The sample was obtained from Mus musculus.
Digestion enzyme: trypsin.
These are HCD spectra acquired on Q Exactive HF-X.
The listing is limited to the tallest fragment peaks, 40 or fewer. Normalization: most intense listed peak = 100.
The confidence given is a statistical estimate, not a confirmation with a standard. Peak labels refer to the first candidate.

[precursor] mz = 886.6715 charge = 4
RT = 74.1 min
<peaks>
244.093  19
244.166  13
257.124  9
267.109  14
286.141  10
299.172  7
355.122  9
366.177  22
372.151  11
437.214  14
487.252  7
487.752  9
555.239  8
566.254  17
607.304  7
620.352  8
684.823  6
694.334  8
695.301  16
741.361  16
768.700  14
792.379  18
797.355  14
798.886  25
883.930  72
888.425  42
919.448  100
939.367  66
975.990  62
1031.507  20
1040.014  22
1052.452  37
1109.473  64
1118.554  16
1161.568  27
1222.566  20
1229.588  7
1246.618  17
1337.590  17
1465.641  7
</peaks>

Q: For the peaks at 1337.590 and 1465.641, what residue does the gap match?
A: The gap amounts to 128.051; the matching residue is glutamine (Q) at residue mass 128.059.

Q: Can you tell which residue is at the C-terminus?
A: Lysine, K.

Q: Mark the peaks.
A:
607.304	y7
694.334	y8 +S
684.823	y14++
741.361	y15++ +L
798.886	y16++ +D
883.930	y18++ +GL
919.448	y19++ +A
975.990	y20++ +L
1040.014	y21++ +Q
1161.568	y23++ +DQ
1246.618	y25++ +GL
267.109	b2 +(+42.01)-SH
366.177	b3 +V
437.214	b4 +A
566.254	b5 +E
695.301	b6 +E
939.367	b8 +DE
1052.452	b9 +L
1109.473	b10 +G
555.239	b10++
1222.566	b11 +L
1337.590	b12 +D
1465.641	b13 +Q
797.355	b14++ +Q
1031.507	y21-NH3++
244.093	internal-DQ
257.124	internal-QQ
286.141	internal-GLD
372.151	internal-DQQ

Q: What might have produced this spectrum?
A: (+42.01)-SHVAEEDELGLDQQLAGLDLTSRDSQSGGSTASK
Probability correct: 99%
Other possibilities: none